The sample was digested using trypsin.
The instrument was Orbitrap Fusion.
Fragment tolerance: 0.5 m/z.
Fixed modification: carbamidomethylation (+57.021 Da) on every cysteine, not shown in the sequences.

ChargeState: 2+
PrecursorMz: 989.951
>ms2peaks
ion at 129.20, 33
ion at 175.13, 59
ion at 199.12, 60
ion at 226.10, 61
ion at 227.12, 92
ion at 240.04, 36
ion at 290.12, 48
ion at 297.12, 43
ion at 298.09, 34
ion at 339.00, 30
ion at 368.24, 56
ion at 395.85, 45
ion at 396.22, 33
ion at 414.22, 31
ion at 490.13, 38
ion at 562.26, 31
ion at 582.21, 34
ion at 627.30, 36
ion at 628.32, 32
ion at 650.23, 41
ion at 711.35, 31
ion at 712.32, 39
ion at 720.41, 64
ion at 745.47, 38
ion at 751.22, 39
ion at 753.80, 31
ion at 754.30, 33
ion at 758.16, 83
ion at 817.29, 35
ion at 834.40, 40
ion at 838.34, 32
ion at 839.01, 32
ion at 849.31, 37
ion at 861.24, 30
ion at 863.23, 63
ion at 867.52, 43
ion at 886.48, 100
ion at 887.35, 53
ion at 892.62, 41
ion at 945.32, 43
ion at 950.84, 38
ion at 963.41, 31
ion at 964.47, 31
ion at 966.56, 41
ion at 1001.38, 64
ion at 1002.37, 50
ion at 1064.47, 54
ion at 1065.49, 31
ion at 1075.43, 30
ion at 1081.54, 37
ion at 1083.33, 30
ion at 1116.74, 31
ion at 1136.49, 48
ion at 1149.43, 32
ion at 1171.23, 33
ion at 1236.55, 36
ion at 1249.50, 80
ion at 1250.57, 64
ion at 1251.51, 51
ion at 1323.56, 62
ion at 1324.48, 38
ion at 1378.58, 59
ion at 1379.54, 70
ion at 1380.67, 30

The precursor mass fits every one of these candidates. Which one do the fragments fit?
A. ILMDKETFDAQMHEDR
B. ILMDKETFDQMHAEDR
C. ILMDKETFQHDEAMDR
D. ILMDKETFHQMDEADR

ILMDKETFDQMHAEDR (B). b and y ions matched in the spectrum: 10 for A, 12 for B, 8 for C and 9 for D.

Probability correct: 99%
What each peak is:
175.13,y1
290.12,y2
490.13,y4
627.30,y5
758.16,y6
886.48,y7
1001.38,y8
1249.50,y10
1378.58,y11
753.80,y12^2
227.12,b2
712.32,b6-H2O
199.12,a2
887.35,y7+i
1002.37,y8+i
1250.57,y10+i